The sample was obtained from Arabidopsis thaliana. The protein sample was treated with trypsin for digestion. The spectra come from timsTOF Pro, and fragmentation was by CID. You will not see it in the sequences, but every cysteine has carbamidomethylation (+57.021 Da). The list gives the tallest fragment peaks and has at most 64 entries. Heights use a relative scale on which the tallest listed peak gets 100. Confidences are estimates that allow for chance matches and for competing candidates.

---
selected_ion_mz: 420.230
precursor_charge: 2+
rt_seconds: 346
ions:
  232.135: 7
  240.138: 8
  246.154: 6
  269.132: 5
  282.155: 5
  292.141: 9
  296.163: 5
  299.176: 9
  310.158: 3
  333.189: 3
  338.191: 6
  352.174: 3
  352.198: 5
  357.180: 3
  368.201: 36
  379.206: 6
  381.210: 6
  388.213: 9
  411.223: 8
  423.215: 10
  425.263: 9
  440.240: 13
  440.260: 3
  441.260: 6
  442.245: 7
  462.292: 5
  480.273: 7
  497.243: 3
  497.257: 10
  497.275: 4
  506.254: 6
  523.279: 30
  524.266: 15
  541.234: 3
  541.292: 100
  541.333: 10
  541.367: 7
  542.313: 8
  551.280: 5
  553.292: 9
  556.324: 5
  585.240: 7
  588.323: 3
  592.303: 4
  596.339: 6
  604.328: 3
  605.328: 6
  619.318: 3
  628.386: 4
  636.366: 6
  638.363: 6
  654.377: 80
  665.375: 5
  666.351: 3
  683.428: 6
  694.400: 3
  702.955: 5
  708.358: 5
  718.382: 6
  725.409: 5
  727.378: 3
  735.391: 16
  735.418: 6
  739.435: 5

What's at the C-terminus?
Arginine (R).

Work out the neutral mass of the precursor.
838.445 Da, from (m/z − 1.00728) × 2.

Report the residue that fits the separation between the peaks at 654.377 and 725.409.
For a gap of 71.032, the match is alanine (A), with residue mass 71.037.

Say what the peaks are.
440.24 y4+ | 541.29 y5+ +T | 654.38 y6+ +I | 725.41 y7+ +A | 299.18 b3+ +NAI | 352.17 y3-NH3+ | 423.22 y4-NH3+ | 523.28 y5-H2O+ | 524.27 y5-NH3+ | 636.37 y6-H2O+ | 411.22 parent-H2O++

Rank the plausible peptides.
NAITAHGR
Reliability: confident

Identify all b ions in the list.
b3.

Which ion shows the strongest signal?
At m/z 541.292 the ion is y5+, which denotes the last 5 residues (TAHGR), charge 1+.

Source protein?
Probable pectinesterase/pectinesterase inhibitor 25 (PME25, Q94CB1), residues 480 to 487 (not unique: other genes encoding it, 10).